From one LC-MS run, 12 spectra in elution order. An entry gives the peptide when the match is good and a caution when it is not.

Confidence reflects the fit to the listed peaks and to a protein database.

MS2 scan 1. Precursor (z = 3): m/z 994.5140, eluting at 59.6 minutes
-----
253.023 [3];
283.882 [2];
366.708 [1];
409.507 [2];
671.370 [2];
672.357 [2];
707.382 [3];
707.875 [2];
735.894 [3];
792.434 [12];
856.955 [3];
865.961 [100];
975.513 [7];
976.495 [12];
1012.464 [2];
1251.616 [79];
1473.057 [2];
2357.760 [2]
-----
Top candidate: none found

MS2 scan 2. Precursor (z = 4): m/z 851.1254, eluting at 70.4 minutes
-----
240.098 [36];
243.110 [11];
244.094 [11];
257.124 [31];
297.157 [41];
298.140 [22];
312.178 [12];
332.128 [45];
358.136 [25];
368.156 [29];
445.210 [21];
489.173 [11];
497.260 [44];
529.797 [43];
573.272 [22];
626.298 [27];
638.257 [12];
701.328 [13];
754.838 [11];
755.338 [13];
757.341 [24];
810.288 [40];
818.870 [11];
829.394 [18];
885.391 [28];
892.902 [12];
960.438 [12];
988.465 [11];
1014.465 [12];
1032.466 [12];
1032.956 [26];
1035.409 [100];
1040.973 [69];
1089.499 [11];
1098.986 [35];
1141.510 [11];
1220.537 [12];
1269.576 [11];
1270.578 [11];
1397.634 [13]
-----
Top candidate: no confident match

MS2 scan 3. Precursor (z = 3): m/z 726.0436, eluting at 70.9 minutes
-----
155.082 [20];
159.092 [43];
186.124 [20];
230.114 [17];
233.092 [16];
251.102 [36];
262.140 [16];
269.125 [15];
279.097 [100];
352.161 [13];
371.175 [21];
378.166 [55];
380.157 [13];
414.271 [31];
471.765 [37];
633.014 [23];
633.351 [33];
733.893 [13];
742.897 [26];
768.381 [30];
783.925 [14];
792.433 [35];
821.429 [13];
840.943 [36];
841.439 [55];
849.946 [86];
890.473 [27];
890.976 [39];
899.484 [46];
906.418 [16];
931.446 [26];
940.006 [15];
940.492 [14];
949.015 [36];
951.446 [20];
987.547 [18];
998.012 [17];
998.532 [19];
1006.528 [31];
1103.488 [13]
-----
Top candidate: unassigned

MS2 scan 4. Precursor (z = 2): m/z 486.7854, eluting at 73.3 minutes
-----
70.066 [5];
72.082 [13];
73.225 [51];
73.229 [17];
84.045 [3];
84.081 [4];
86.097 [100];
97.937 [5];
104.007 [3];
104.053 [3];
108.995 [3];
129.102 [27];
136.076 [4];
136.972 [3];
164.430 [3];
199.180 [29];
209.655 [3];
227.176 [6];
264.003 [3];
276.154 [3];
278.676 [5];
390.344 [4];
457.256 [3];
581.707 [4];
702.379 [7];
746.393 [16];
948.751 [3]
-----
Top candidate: not identified

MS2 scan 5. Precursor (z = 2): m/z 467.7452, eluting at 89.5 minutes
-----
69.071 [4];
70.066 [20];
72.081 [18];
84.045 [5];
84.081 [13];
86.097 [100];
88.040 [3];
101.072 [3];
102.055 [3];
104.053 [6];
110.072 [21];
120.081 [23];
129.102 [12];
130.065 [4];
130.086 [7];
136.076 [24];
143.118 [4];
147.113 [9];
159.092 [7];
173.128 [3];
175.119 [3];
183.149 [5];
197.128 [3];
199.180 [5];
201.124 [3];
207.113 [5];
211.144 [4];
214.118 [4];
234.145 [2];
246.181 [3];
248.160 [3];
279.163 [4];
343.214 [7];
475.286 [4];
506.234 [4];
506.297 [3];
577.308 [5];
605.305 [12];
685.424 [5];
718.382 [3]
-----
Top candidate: SGDSLLTNK
How sure: 0.55
Explained peaks:
147.113 y1
475.286 y4
129.102 y1-18
130.086 y1-17
84.081 Imm-K-17
86.097 Imm-L/I
88.040 Imm-D

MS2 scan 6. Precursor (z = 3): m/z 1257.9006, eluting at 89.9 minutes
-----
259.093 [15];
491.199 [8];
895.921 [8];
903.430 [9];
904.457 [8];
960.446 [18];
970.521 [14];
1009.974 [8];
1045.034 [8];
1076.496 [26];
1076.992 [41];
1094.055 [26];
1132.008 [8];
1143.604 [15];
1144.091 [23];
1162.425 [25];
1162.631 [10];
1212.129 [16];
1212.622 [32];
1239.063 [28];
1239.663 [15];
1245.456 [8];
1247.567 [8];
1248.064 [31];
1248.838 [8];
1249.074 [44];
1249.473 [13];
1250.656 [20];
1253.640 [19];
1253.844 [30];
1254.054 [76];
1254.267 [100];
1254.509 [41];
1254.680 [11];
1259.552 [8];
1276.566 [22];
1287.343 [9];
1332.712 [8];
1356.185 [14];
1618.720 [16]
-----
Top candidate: no peptide assigned

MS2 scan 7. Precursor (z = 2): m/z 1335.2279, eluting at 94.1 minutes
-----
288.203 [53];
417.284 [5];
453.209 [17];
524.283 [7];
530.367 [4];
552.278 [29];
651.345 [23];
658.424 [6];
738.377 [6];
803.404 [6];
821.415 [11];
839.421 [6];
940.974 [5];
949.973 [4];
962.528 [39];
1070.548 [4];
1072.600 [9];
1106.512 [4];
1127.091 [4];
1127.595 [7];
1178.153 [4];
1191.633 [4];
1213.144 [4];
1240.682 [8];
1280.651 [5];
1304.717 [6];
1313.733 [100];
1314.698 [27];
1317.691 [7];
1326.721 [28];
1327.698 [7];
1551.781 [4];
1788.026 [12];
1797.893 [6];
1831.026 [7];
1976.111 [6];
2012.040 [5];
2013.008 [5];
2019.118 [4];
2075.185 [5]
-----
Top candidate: none found

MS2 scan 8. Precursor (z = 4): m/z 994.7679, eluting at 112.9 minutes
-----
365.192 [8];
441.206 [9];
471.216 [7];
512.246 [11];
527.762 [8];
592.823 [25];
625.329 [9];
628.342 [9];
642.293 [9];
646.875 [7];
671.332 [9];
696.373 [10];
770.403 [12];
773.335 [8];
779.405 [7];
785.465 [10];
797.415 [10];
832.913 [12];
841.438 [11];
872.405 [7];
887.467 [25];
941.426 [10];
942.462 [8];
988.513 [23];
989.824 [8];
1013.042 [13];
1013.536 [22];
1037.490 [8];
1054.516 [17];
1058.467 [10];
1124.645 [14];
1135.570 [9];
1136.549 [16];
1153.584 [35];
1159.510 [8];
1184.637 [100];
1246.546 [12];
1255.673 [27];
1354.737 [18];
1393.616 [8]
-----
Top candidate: unknown

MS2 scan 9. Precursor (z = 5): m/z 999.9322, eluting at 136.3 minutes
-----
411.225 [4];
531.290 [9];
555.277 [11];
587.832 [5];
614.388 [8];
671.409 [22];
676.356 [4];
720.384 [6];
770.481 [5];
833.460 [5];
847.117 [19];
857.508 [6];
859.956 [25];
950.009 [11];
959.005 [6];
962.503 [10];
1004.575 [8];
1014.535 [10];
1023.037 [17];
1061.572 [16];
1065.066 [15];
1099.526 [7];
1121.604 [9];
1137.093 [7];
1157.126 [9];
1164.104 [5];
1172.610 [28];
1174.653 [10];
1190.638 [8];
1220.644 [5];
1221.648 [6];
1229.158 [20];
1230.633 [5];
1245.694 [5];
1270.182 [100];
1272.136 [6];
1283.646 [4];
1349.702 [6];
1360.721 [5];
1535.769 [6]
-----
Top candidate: none found

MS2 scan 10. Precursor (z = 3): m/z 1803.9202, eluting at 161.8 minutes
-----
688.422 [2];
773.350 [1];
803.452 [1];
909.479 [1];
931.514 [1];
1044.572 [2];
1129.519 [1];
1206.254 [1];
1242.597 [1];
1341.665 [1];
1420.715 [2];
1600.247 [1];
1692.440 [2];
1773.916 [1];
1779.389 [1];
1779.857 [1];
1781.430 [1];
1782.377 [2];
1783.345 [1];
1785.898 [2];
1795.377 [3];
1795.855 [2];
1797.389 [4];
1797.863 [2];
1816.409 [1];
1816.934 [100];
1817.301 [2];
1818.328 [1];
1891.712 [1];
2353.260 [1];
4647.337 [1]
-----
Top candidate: not identified

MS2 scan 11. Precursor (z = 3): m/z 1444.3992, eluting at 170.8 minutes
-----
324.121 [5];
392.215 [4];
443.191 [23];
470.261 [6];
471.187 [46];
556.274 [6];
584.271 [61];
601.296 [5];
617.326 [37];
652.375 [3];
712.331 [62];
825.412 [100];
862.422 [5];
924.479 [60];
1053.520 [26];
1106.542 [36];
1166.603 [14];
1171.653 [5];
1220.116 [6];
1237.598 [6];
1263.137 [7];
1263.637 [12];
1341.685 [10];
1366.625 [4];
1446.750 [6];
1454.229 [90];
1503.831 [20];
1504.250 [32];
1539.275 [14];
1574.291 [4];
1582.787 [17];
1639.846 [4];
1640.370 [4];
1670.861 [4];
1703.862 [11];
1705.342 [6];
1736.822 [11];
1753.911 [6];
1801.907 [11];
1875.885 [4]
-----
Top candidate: unknown

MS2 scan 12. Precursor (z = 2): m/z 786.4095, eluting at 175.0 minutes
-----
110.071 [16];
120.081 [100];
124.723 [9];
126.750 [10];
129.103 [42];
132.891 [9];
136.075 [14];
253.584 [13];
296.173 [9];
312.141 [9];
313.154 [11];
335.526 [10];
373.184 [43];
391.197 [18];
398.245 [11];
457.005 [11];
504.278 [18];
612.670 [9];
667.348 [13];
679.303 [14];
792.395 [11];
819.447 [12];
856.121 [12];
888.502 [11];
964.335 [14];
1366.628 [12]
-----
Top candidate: KVYLEFLGNFIDN
How sure: 0.60
Explained peaks:
679.303 y6
792.395 y7
120.081 Imm-F
136.075 Imm-Y

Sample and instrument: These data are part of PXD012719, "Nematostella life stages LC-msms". Species of origin: Nematostella vectensis. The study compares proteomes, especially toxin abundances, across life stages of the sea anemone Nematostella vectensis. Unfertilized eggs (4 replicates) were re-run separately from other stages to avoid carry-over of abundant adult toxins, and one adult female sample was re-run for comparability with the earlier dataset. The proteins underwent trypsin digestion. Instrument used: Q Exactive. Fragmentation used: HCD.